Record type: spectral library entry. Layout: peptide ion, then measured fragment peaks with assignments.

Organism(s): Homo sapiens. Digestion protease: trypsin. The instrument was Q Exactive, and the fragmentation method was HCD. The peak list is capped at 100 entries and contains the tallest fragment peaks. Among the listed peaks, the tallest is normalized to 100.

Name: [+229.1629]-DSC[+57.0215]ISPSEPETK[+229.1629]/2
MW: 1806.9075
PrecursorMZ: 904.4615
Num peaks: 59
135.73 3
136.29 3
138.06 47
138.86 3
139.13 3
140.98 4
143.54 3
144.31 4
146.31 4
168.07 23
175.12 5
188.16 4
192.43 4
204.09 6
218.95 4
222.10 4
230.17 63 whole tag
240.35 4
264.07 4
345.20 34 b1
353.67 5
376.28 29 y1
404.23 11 a2
432.23 9 b2
477.32 42 y2
561.27 6
564.26 31 a3
582.20 6
592.26 57 b3
616.54 5
621.13 6
677.35 27 a4
694.40 7
703.42 100 y4
705.34 32 b4
714.97 6
732.17 6
741.59 7
790.41 21
792.38 45 b5
805.19 6
832.46 11 y5
859.94 6
895.45 7 p-H2O++
919.49 9 y6
1016.55 37 y7
1073.20 7
1077.51 9 a8
1103.57 25 y8
1105.50 29 b8
1247.59 9
1250.74 7
1329.18 7
1375.26 8
1570.56 8
1606.43 8
1631.55 8
1650.78 19
1653.79 10
How sure: 99%

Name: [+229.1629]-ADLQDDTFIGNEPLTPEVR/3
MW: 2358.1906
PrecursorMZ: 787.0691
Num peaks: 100
120.08 48 imm(F)
172.07 4
175.12 15 y1
175.16 4
176.16 10
183.15 10
186.15 5
188.16 7
199.07 5
211.14 6
214.16 5
215.14 4
226.08 4
227.10 8
229.17 5
230.17 100 whole tag
233.16 5
243.13 6
244.09 4
248.18 8
257.16 6 y2-NH3
274.19 23 y2
284.09 5
301.11 8 int(GNE)
301.21 7 b1
312.19 6 int(PLT)
314.10 8
326.17 6 int(PEV)
329.24 4
331.22 22
359.21 55
376.24 6
376.28 67
416.23 35 b2
459.28 15
473.33 14
483.26 18 y4-NH3
485.74 4
487.27 91
489.36 49
494.74 11
500.28 32 y4
505.32 11
529.32 25 b3
545.27 7
546.34 8
557.30 4
572.36 33
574.84 6
600.36 73
601.33 8 y5
604.39 6
617.38 4
618.40 32
657.38 30 b4
685.44 6
713.44 42
731.49 36
751.46 6
767.44 4
772.40 21 b5
777.98 12
811.47 74 y7
814.49 8
822.49 4
825.46 5
842.48 68
860.53 37
887.43 44 b6
922.50 5 y8-H2O
940.51 8 y8
944.44 9
955.57 29
960.49 5 a7
970.47 37 b7-H2O
973.61 43
988.48 33 b7
1054.55 8 y9
1056.62 5
1067.56 4
1084.61 45
1086.70 16
1091.53 4
1094.55 9 y10-NH3
1107.55 15 a8
1111.57 31 y10
1117.54 7 b8-H2O
1135.55 24 b8
1197.69 21
1207.63 4 y11-NH3
1214.76 16
1215.74 5
1224.66 8 y11
1248.64 5 b9
1343.79 9
1397.82 6
1400.82 4
1414.84 18
1415.83 53
1418.84 32
How sure: 99%

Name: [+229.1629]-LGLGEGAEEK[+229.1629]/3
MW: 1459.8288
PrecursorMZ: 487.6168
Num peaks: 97
120.08 2
136.08 6
141.07 1
158.09 2
159.09 7
170.04 5
173.09 5 int(AE-CO)
173.15 2
175.12 17
176.16 1
187.07 18 int(GE)
188.16 2
195.08 8
201.09 3 int(AE)
213.09 5
230.17 52 whole tag
241.08 10
244.09 2 int(GEG)
244.16 6 y2-H2O++
248.18 12
255.14 3
258.11 1 int(EGA)
284.53 1
285.16 1
285.19 1
285.69 3
287.19 2
291.14 1
293.18 2
296.55 1
299.67 6
315.26 11 a1
331.25 1
336.70 1
343.25 18 b1
346.72 1
358.26 2 y1-H2O
359.25 2 y1-NH3
369.72 2
372.28 3 a2
374.22 2
375.27 3
376.28 100 y1
378.73 2
386.30 1
399.27 1
400.28 37 b2
414.29 1
418.27 1
418.77 2
419.24 2
426.78 5
460.94 2
463.31 2
485.33 3
485.36 20 a3
489.36 2
504.32 2
505.32 58 y2
513.36 44 b3
514.32 15
516.29 2
543.83 2
569.38 2
570.38 68 b4
576.52 2
598.34 5
601.35 1
603.31 1
616.35 19 y3-H2O
617.42 2
634.36 38 y3
668.94 1
669.38 1
671.43 20 a5
672.40 7
675.60 1
698.43 2
699.42 32 b5
700.40 7
705.40 5 y4
728.45 2 a6
730.24 1
738.43 3 b6-H2O
744.41 2 y5-H2O
756.44 62 b6
762.42 6 y5
781.47 2
790.28 2
799.49 10 a7
809.48 2 b7-H2O
815.45 5
816.45 7
818.46 5
819.46 12
827.48 11 b7
1413.90 2
How sure: 99%

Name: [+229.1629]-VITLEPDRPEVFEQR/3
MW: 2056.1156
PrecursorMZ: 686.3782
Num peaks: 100
120.08 20 imm(F)
136.08 14
157.11 8 y1-H2O
158.09 13 y1-NH3
173.15 4
175.12 53 y1
176.16 7
185.09 5 int(PD-CO)
187.14 9 int(IT-CO)
188.16 4
197.13 3 int(IT-H2O)
213.09 8 int(PD)
215.14 11 int(IT)
227.10 4 int(EP)
230.17 100 whole tag
240.10 4
247.14 3 int(VF)
248.18 18
252.10 4
277.12 4 int(FE)
285.17 3 y2-H2O
286.15 17 y2-NH3
293.19 6
301.24 27 a1
303.18 82 y2
326.17 8 int(PEV)
327.17 8
329.24 49 b1
331.22 4
343.25 11
352.16 15
369.19 4 int(PDR)
376.28 16
380.16 5
430.29 3
432.22 3 y3
442.32 27 b2
458.24 8
473.33 16
492.29 4
515.30 12
522.27 4 y8-NH3++
525.36 14 b3-H2O
530.78 35 y8++
543.37 36 b3
559.33 10
566.76 4
577.34 14 b8++
579.29 12 y4
599.26 3
599.31 10
611.96 3
628.31 8 y10-NH3++
628.39 8
636.82 48 y10++
648.85 10
656.45 30 b4
660.38 13
672.34 3
678.36 9 y5
680.71 3 p-NH3+++
690.39 17 b10++
719.41 4
725.93 3
729.40 11
730.39 4
739.93 10 b11++
745.38 4
747.41 20
757.50 8 a5
758.39 4
784.40 3
785.50 49 b5
799.46 4
799.96 11
801.38 5
807.40 7 y6
808.41 11 y13++
813.46 9 b12++
824.38 3
857.48 4
863.98 4
864.48 12
864.94 14 y14++
865.45 20 y14++ iso1
877.98 14 b13++
898.44 4
904.45 50 y7
938.40 4
942.49 4
950.50 22
951.00 30
970.46 9
997.57 10 b7
1035.46 9
1036.46 13
1043.53 3 y8-NH3
1212.60 4
1255.61 9 y10-NH3
1600.82 3
How sure: 99%

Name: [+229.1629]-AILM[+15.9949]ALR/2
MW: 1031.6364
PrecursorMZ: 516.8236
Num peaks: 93
120.08 22
136.08 9
156.11 8
157.11 3 y1-H2O
157.13 3 int(AL-CO)
158.09 18 y1-NH3
159.09 3
167.08 2
169.10 3
169.13 34
173.15 3
175.12 77 y1
176.16 2
185.09 3
185.13 4 int(AL)
186.15 2
187.11 3
188.16 3
189.53 2
197.13 4
213.09 3
215.10 2
220.02 2
225.52 2
228.17 3
230.17 88 whole tag
233.13 19
235.12 2
237.12 3
248.18 27
256.18 9
261.12 19
263.66 2
271.18 15 y2-NH3
273.21 25 a1
275.91 2
277.91 2
283.14 2
285.08 2
285.13 2
288.20 3 y2
300.21 2
301.21 83 b1
312.15 2
331.22 2
332.16 37
342.21 10 y3-NH3
344.21 3
359.24 2 y3
376.28 34
386.30 27 a2
404.92 2
405.59 2
407.63 2
409.25 8
413.29 3
414.29 100 b2
417.25 2
429.27 16
445.25 11 int(ILM[+15.9949]A)
447.31 4
463.31 8
475.34 4
505.32 3
511.34 8
514.36 3
532.80 2
542.35 11
547.37 9
553.67 2
559.32 2
591.09 2
602.33 19 y5-NH3
619.36 46 y5
621.36 50
640.77 3
646.41 12 a4
674.41 46 b4
689.42 3
717.45 11 a5
719.43 15
720.43 41
732.44 14 y6
744.45 3
745.44 41 b5
803.48 12
816.48 4
817.49 5
857.49 3
858.49 3
874.52 3
875.51 87
903.50 3
How sure: 95%

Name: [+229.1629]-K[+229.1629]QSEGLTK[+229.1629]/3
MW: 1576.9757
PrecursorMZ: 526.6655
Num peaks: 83
120.08 1
136.08 4
145.10 1
156.12 5
173.09 1
173.15 5
175.12 7
186.15 4
188.16 1
201.09 2
221.16 6
229.17 3
230.17 42 whole tag
247.20 3
248.18 31
248.19 1
280.22 8
294.22 5 b1++
313.24 1
322.21 6
344.25 4
358.25 5 b2++
376.28 17 y1
381.26 1
387.77 8
401.76 4 b3++
432.31 6
452.29 14
459.31 1 y2-H2O
466.28 10 b4++
474.28 3
477.32 10 y2
487.26 2
490.95 1
491.25 2
492.31 1
494.29 1
494.79 12 b5++
495.32 2
504.33 3
505.31 1
511.99 1
520.66 3 p-H2O+++
520.99 6 p-NH3+++
528.78 3
537.34 8
551.34 6 b6++
560.37 4
587.43 4 b1
587.86 1
590.41 1 y3
601.86 1 b7++
610.87 5
619.41 1
634.38 4
647.43 14 y4
674.91 7
689.92 3
702.93 5
703.43 6
711.43 11
711.94 100
715.48 1 b2
726.44 1
748.45 3
776.47 5 y5
777.46 2
833.46 3
863.50 6 y6
931.56 1 b4
946.55 4
973.55 1 y7-H2O
974.54 2 y7-NH3
988.58 4 b5
991.56 4 y7
1048.60 1
1073.67 3
1193.71 5
1249.74 3
1250.72 4
1266.75 1
1267.75 30
1296.74 1
How sure: 99%